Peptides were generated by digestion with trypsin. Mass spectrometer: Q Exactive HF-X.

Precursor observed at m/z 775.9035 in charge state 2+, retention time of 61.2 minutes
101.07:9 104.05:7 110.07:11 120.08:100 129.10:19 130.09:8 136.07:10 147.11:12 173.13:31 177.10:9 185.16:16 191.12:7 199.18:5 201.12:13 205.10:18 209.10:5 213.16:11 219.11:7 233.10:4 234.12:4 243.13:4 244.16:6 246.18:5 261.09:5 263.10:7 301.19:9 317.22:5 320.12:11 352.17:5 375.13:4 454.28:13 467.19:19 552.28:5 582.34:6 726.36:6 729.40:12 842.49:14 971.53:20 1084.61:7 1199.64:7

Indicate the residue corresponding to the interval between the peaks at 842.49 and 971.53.
The step is 129.04; glutamate (E) has residue mass 129.04 and matches it.

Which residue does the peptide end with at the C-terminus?
The residue is lysine (K).

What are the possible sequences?
FGFDIELFQHAVK - firm

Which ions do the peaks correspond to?
| m/z | ion |
|---|---|
| 147.11 | y1 |
| 246.18 | y2 |
| 317.22 | y3 |
| 454.28 | y4 |
| 582.34 | y5 |
| 729.40 | y6 |
| 842.49 | y7 |
| 971.53 | y8 |
| 1084.61 | y9 |
| 1199.64 | y10 |
| 205.10 | b2 |
| 352.17 | b3 |
| 467.19 | b4 |
| 129.10 | y1-18 |
| 130.09 | y1-17 |
| 177.10 | a2 |
| 209.10 | internal HA |
| 243.13 | internal IE |
| 263.10 | internal FD |
| 320.12 | internal GFD |
| 101.07 | immonium Q |
| 110.07 | immonium H |
| 120.08 | immonium F |

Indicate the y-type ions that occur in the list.
y1, y2, y3, y4, y5, y6, y7, y8, y9 and y10.

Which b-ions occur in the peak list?
b2, b3 and b4.

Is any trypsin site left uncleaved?
Zero.